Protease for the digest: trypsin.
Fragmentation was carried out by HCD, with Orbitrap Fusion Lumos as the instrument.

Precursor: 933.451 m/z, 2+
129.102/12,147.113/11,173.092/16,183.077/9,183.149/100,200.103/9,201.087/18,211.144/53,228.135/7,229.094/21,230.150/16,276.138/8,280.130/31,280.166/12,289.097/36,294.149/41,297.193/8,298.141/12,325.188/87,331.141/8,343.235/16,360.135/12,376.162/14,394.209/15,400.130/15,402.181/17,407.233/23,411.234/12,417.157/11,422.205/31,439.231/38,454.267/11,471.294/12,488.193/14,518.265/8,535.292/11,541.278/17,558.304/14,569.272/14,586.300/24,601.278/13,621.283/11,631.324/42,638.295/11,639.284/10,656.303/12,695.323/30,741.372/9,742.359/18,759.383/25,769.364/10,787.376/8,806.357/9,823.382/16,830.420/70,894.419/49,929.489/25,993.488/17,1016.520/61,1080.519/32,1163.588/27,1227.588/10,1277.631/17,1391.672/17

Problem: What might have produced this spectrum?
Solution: EAPLNNFSVAQC(+57.02)QLM(+15.99)K [0.99]

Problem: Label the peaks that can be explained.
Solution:
325.19 → internal PLN
830.42 → y(7)-64
1016.52 → y(9)-64
894.42 → y(7)
631.32 → y(5)-64
294.15 → y(2)
439.23 → internal PLNN
1080.52 → y(9)
280.13 → b(3)-18
695.32 → y(5)
1163.59 → y(10)-64
929.49 → y(8)-64
759.38 → y(6)-64
586.30 → internal PLNNF
407.23 → y(3)
201.09 → b(2)
1391.67 → y(12)-64
402.18 → internal C(+57.02)QL
1277.63 → y(11)-64
993.49 → y(8)
343.24 → y(3)-64
823.38 → y(6)
230.15 → y(2)-64
173.09 → a(2)
376.16 → internal NNF
488.19 → internal AQC(+57.02)Q
298.14 → b(3)
471.29 → y(4)-64
129.10 → y(1)-18
360.14 → internal AQC(+57.02)
417.16 → internal QC(+57.02)Q
147.11 → y(1)
535.29 → y(4)
1227.59 → y(10)
183.08 → b(2)-18
806.36 → y(6)-17
518.27 → y(4)-17
276.14 → y(2)-18

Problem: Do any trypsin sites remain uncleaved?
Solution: No site was missed.

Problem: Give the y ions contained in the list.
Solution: y1, y2, y3, y4, y5, y6, y7, y8, y9 and y10.

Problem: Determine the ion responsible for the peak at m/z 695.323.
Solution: m/z 695.323 corresponds to y(5), i.e. the last 5 residues (CQLMK), charge 1+.

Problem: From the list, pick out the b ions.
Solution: b2 and b3.